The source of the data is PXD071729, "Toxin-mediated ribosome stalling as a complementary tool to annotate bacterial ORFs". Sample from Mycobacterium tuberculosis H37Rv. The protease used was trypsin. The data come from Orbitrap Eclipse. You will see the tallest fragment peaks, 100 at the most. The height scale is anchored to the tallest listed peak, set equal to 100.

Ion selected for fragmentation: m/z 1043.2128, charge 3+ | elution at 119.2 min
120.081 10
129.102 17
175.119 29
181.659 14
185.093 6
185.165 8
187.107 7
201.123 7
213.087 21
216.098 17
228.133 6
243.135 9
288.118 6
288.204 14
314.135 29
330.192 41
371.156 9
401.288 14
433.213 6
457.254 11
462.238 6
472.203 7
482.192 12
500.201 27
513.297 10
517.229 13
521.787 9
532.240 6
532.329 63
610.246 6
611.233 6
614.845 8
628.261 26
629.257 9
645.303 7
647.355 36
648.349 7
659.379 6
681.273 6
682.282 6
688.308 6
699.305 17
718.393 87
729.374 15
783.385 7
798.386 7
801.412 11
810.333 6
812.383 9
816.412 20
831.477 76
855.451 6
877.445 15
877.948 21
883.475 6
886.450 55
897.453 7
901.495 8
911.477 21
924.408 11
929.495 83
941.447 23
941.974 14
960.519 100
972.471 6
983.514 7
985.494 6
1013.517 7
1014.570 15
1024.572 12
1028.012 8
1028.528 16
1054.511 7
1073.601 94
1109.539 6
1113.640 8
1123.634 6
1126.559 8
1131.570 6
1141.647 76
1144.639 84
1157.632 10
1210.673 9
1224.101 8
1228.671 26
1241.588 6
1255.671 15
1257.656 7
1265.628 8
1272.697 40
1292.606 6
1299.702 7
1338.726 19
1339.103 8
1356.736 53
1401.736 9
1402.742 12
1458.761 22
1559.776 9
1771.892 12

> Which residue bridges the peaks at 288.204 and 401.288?
Peak-to-peak difference 113.084; matches leucine or isoleucine (L/I), residue mass 113.084.

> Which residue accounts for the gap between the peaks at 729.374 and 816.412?
The residue matching the gap of 87.038 is serine (S), residue mass 87.032.

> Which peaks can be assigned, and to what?
175.119: y1, 185.093: internal-PD-CO, 187.107: internal-VS, 201.123: internal-SL, 213.087: internal-PD, 216.098: internal-SQ, 243.135: internal-LE, 288.118: internal-TGE, 288.204: y2, 314.135: internal-PDT, 371.156: internal-PDTG, 401.288: y3, 500.201: internal-PDTGE, 521.787: b10(2+), 532.329: y4, 614.845: b12(2+), 628.261: internal-PDTGEQ, 647.355: y5, 718.393: y6, 729.374: b7, 816.412: b8, 831.477: y7, 877.445: y16-H2O(2+), 877.948: y16-H2O(2+)+i, 886.450: y16(2+), 901.495: a9, 911.477: b9-H2O, 929.495: b9, 941.974: y17-NH3(2+), 960.519: y8, 1024.572: b10-H2O, 1028.012: b20(2+), 1073.601: y9, 1123.634: b11-H2O, 1141.647: b11, 1144.639: y10, 1210.673: b12-H2O, 1228.671: b12, 1255.671: y11-NH3, 1272.697: y11, 1338.726: b13-H2O, 1356.736: b13, 1401.736: y12, 1402.742: y12+i, 1458.761: y13, 1771.892: y16

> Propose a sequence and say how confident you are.
KLGVDTDSLLVSQPDTGEQALEIADMLIR, 99%

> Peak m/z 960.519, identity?
The annotation at m/z 960.519 is y8, which stands for the last 8 residues (EIADMLIR), charge 1+.

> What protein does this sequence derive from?
Protein RecA (recA, P9WHJ3), residues 107 to 135.

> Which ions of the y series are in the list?
y1, y2, y3, y4, y5, y6, y7, y8, y9, y10, y11, y12, y13 and y16.

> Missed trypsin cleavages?
The number of missed sites is 1: after K1.